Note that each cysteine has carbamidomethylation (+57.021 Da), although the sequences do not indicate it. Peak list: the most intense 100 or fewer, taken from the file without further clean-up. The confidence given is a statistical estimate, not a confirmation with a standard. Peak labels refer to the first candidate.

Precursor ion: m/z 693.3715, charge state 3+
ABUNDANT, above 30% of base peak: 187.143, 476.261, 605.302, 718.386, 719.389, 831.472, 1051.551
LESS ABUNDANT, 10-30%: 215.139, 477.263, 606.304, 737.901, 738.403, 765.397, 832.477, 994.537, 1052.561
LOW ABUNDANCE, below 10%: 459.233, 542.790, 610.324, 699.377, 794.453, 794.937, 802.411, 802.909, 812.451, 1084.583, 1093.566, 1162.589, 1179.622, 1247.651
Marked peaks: y4 = 476.261, y5 = 605.302, y6 = 718.386, y7 = 831.472, y8 = 994.537, y9 = 1051.551, y10 = 1179.622, b2 = 215.139, b6 = 699.377, b7 = 812.451, b10 = 1084.583, b10²⁺ = 542.790, b11 = 1247.651, y4-NH3 = 459.233, y10-NH3 = 1162.589, y14-H2O²⁺ = 802.411, b7-H2O = 794.453, a2 = 187.143, y4 iso1 = 477.263, y5 iso1 = 606.304, y6 iso1 = 719.389, y14-H2O²⁺ iso1 = 802.909, y7 iso1 = 832.477, y9 iso1 = 1052.561
Likeliest peptide: TINKQNLSQGYILEPFGR (0.99)
Modified residues: none
Molecular formula: C93H148N26O28
Monoisotopic mass: 2077.0956 Da
Mass error: -1.4 ppm
Explained intensity: 91%
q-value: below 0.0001
From protein: Alginate biosynthesis protein AlgA (PP_1776, Q88M00)
Residues: 72-89
Observed mass: 2077.093 Da
Stretches of unproven order: T1-I2, N3-N6, P15-R18

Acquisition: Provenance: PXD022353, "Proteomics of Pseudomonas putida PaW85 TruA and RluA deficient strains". In terms of species, the sample is from Pseudomonas putida KT2440. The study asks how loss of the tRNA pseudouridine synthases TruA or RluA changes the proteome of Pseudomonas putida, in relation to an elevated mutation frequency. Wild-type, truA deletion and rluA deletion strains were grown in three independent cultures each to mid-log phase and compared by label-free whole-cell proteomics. Sample details: strain: PaW85 (KT2440 isogenic); material: whole cells; genotype: truA deletion; medium: M9 glucose + casamino acids; time: mid-log phase. The peptides come from proteins digested with trypsin. The instrument was LTQ Orbitrap XL.